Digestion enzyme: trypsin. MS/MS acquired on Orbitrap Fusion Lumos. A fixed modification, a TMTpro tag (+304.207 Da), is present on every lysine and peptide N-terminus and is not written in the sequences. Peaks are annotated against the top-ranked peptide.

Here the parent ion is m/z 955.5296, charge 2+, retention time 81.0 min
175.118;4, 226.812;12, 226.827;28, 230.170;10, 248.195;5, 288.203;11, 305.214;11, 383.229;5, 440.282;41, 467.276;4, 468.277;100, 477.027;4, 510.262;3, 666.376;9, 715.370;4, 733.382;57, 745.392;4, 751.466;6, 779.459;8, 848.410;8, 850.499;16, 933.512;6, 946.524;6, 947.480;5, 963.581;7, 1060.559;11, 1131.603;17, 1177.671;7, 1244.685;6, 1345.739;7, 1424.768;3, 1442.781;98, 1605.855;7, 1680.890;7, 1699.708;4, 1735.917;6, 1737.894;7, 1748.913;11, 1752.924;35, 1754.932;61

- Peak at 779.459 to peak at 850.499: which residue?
  For a gap of 71.040, the match is alanine (A), with residue mass 71.037.

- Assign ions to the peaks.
  175.118: y1, 288.203: y2, 305.214: intact tag, 383.229: int(PTLA), 440.282: a1, 468.277: b1, 666.376: b3, 715.370: y6-H2O, 733.382: y6, 751.466: a4, 779.459: b4, 848.410: y7, 850.499: b5, 946.524: prec-H2O^2, 947.480: y8, 963.581: b6, 1060.559: y9, 1131.603: y10, 1177.671: b8, 1244.685: y11, 1345.739: y12, 1424.768: y13-H2O, 1442.781: y13

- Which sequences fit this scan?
  YPTLALVDSTQELR, 0.99

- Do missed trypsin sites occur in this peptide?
  It has none.